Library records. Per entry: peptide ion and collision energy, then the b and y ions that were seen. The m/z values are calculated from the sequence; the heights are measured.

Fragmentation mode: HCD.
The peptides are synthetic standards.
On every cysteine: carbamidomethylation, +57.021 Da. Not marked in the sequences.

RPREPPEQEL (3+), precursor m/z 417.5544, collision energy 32
<peaks>
* (132.102,35) y1
* (270.156,10) b4++
* (318.682,35) b5++
* (367.209,8) b6++
* (410.262,10) b3
* (431.730,100) b7++
* (495.759,47) b8++
* (539.305,4) b4
* (560.281,20) b9++
* (862.453,5) b7
</peaks>

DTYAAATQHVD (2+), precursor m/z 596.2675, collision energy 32
<peaks>
* (134.045,28) y1
* (217.082,51) b2
* (233.113,10) y2
* (370.172,82) y3
* (371.180,9) y7++
* (380.145,44) b3
* (451.182,30) b4
* (480.215,12) b9++
* (498.231,14) y4
* (522.219,12) b5
* (599.278,38) y5
* (670.315,67) y6
* (741.353,100) y7
* (812.390,80) y8
* (959.422,3) b9
* (975.453,27) y9
</peaks>

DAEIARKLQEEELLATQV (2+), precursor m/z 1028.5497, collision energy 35
<peaks>
* (118.086,2) y1
* (187.071,41) b2
* (246.145,33) y2
* (316.114,100) b3
* (347.193,31) y3
* (418.230,5) y4
* (429.198,25) b4
* (500.235,9) b5
* (513.291,9) b9++
* (531.314,4) y5
* (577.812,11) b10++
* (642.333,21) b11++
* (656.336,35) b6
* (706.854,65) b12++
* (763.396,75) b13++
* (784.431,31) b7
* (819.938,24) b14++
* (855.457,23) b15++
* (897.515,33) b8
* (905.981,7) b16++
* (970.010,6) b17++
* (1025.574,28) b9
* (1154.616,17) b10
* (1283.659,13) b11
* (1412.702,15) b12
* (1525.786,4) b13
* (1638.870,3) b14
</peaks>

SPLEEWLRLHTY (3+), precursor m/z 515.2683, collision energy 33
<peaks>
* (182.081,35) y1
* (185.092,54) b2
* (283.129,63) y2
* (298.176,11) b3
* (420.188,14) y3
* (427.219,4) b4
* (494.772,12) y7++
* (506.267,6) b8++
* (533.272,25) y4
* (556.261,2) b5
* (559.293,23) y8++
* (562.809,2) b9++
* (623.814,75) y9++
* (631.338,3) b10++
* (680.356,100) y10++
* (681.862,3) b11++
* (689.373,20) y5
* (728.883,16) y11++
* (802.457,20) y6
* (988.536,21) y7
* (1011.526,4) b8
* (1117.579,16) y8
* (1124.610,5) b9
* (1246.621,7) y9
* (1359.706,1) y10
</peaks>